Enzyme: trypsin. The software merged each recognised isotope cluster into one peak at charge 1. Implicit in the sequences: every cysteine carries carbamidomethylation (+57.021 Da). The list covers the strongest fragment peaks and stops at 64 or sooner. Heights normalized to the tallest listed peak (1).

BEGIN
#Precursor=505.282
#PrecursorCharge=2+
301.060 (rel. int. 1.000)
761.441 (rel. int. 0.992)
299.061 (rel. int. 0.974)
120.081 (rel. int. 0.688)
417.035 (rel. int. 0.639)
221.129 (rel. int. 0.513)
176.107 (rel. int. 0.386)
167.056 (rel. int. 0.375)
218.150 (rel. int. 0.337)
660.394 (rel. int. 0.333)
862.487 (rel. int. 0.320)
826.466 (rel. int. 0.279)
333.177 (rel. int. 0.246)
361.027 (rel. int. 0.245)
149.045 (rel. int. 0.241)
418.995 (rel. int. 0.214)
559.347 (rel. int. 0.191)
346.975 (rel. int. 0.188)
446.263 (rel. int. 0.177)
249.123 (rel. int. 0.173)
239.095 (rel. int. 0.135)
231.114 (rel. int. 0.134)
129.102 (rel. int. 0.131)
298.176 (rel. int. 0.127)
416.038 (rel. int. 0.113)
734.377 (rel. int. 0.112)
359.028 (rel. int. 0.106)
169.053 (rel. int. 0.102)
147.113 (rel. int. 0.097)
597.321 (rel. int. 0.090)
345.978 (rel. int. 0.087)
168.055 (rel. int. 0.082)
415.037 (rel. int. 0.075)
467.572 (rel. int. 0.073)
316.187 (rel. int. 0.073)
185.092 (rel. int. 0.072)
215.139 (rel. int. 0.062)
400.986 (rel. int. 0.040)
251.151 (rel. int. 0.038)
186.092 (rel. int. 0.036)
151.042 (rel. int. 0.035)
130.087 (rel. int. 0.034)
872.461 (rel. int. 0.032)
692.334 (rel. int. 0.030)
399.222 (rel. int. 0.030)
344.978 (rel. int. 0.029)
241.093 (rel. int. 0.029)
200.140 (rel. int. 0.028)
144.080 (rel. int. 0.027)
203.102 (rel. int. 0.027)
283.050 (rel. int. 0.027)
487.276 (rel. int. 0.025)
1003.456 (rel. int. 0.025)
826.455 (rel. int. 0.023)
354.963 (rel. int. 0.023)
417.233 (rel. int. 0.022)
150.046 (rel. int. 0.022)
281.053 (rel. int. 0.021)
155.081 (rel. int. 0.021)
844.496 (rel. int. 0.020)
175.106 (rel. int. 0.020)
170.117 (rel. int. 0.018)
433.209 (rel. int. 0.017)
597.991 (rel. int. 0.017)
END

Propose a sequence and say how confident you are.
FTTTLIDAK
Reliability: 0.99

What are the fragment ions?
y1 147.113 | y2 218.150 | y3 333.177 | y4 446.263 | y5 559.347 | y6 660.394 | y7 761.441 | y8 862.487 | b2 249.123 | y1-H2O 129.102 | y1-NH3 130.087 | y2-H2O 200.140 | b2-H2O 231.114 | b4-H2O 433.209 | a2 221.129 | internal-TTL-H2O 298.176 | internal-TTL 316.187 | internal-TTTL 417.233 | imm F 120.081

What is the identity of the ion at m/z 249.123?
Ion b2 is the peak at m/z 249.123: the first 2 residues (FT), charge 1+.